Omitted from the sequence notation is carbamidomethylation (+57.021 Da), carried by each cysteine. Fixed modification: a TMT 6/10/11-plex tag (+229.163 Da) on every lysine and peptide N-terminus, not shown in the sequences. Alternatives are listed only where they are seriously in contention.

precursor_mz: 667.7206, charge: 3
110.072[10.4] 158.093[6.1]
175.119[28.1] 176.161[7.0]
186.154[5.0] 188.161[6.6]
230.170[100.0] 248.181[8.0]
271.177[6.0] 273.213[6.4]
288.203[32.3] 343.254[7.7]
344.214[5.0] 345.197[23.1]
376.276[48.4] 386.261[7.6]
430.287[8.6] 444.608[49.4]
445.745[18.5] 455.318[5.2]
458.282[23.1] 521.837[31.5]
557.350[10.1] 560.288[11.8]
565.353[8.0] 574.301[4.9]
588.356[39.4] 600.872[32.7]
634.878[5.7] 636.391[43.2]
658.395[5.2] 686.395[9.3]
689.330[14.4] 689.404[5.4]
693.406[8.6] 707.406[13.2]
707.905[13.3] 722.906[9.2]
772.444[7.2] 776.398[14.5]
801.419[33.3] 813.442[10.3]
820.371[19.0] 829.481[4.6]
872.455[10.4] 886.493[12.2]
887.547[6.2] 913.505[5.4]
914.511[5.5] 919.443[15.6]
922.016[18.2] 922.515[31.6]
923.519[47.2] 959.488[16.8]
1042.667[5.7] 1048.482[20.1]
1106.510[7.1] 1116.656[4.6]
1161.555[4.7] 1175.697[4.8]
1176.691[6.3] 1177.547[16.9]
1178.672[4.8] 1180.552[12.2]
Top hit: DLVEDASPKPDK 99%
Mods: only the fixed ones | Elemental formula: C80[13C]12H152N17[15N]3O28 | Mass error: +0.1 ppm | Matched intensity: 45% | Cleavages seen: 9 of 11 | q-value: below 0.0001 | From protein: A-kinase anchor protein SPHKAP (Sphkap, P0C6C0) | Species: Rattus norvegicus | Precursor neutral mass: 2000.140 Da | Residues the ladder does not order: P8-K9, P10-D11
Assigned peaks: 376.276 y1 | 588.356 y3 | 1042.667 y5 | 521.837 y5(2+) | 565.353 y6(2+) | 600.872 y7(2+) | 722.906 y9(2+) | 772.444 y10(2+) | 345.197 b1 | 458.282 b2 | 557.350 b3 | 686.395 b4 | 801.419 b5 | 872.455 b6 | 959.488 b7 | 707.406 b9(2+) | 813.442 b11(2+) | 430.287 a2 | 658.395 a4 | 230.170 whole tag | 707.905 b9(2+) 13C

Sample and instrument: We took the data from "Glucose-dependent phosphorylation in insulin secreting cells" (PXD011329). Organism: Rattus norvegicus. Conditions of this sample: strain: INS-1E; material: cell lysate; medium: Krebs-Ringer bicarbonate HEPES buffer; multiplexed conditions: high glucose 16.7 mM and low glucose 2.5 mM at 5, 30 and 60 min. enzyme=trypsin. Measurements were performed with LTQ Orbitrap Elite as the instrument.